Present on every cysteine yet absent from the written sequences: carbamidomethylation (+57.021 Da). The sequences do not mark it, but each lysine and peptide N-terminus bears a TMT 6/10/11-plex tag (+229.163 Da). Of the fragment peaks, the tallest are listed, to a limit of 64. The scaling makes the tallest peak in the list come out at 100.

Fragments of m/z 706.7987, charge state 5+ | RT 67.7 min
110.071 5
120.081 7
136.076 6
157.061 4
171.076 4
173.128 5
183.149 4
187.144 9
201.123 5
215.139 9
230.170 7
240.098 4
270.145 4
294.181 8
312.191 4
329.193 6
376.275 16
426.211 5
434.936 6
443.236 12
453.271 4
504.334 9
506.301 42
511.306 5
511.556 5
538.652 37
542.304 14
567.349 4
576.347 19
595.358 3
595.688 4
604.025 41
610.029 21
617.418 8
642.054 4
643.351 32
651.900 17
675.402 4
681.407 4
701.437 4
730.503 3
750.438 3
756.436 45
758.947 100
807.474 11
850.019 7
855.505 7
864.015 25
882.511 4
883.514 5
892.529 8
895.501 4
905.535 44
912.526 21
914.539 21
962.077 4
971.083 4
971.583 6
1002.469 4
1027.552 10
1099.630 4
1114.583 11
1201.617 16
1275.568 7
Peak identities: y(3) = 329.193; y(4) = 443.236; y(5) = 542.304; y(6) = 643.351; y(7) = 756.436; y(8) = 855.505; y(9) = 912.526; y(10) = 1027.552; y(11) = 1114.583; y(12) = 1201.617; b(7) 2+ = 651.900; b(7) 3+ = 434.936; b(8) 2+ = 701.437; b(9) 2+ = 758.947; b(9) 3+ = 506.301; b(10) 2+ = 807.474; b(10) 3+ = 538.652; b(11) 2+ = 864.015; b(11) 3+ = 576.347; b(12) 2+ = 914.539; b(12) 3+ = 610.029; b(13) 2+ = 971.083; b(14) 3+ = 681.407; y(4)-NH3 = 426.211; y(9)-NH3 = 895.501; b(9)-NH3 2+ = 750.438; b(12)-H2O 2+ = 905.535; b(13)-H2O 2+ = 962.077; b(16)-H2O 2+ = 1099.630; internal SL-CO = 173.128; internal LT-CO = 187.144; internal SL = 201.123; internal LT = 215.139; internal PLT-H2O = 294.181; internal PLT = 312.191; immonium Y = 136.076; whole tag = 230.170; b(13) 2+ isotope = 971.583
Best match: KYRIPADVDPLTITSSLSSDGVLTVNGPR
Confidence: confident
Formula: C150[13C]8H263N39[15N]2O49 | Monoisotopic mass: 3528.9557 Da | Error: +0.4 ppm | Matched intensity: 77% | Protein's organism: Mus musculus

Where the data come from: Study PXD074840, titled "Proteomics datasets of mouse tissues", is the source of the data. The origin of the sample is Mus musculus. Tissue lysis in RIPA, acetone precipitation, trypsin digestion, TMT11plex labelling, ZIC-HILIC glycopeptide enrichment; Vanquish Neo nanoLC, Orbitrap Exploris 240, DDA stepped HCD. Conditions of this sample: strain: C57BL/6N; sex: male and female mixed in TMT set. Cleaved with trypsin. Fragmentation was carried out by HCD, with Orbitrap Exploris 240 as the instrument.